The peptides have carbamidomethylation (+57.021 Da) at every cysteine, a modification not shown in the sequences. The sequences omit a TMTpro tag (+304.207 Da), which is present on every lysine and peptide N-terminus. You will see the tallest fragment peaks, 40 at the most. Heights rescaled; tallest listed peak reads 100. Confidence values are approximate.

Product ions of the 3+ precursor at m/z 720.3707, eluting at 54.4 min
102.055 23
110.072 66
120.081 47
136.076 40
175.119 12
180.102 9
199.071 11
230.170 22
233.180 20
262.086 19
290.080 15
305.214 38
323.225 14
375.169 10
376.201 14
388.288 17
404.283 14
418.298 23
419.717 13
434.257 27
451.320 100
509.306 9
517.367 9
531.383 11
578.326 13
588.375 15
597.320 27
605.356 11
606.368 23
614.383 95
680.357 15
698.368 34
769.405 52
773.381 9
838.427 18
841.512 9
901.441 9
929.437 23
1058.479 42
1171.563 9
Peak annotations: 451.320 y1 +K, 614.383 y2 +Y, 841.512 y4 +NI, 434.257 b1 +E, 597.320 b2 +Y, 698.368 b3 +T, 769.405 b4 +A, 929.437 b5 +C, 1058.479 b6 +E, 1171.563 b7 +L, 773.381 y10-NH3^2+, 680.357 b3-H2O, 901.441 a5, 262.086 internal M[Oxidation]N, 290.080 internal CE, 375.169 internal LM[Oxidation]N, 102.055 E immonium, 136.076 Y immonium, 305.214 cleaved tag
Proposed peptide: EYTACELM[Oxidation]NIYK (99%)
Mods: oxidation on M8
Monoisotopic mass: 2158.0936 Da
Error: -1.5 ppm
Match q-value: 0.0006
Species: Homo sapiens

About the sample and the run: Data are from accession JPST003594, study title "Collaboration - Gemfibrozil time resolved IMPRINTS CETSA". Origin (species): Homo sapiens. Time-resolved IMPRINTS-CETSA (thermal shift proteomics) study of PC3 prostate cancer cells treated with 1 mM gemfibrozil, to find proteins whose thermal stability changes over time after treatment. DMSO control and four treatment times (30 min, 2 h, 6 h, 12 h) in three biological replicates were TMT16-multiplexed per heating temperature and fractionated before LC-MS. Sample details: strain: PC3; fraction: 12. Cleavage enzyme: trypsin. How were the spectra acquired? On Q Exactive, using HCD.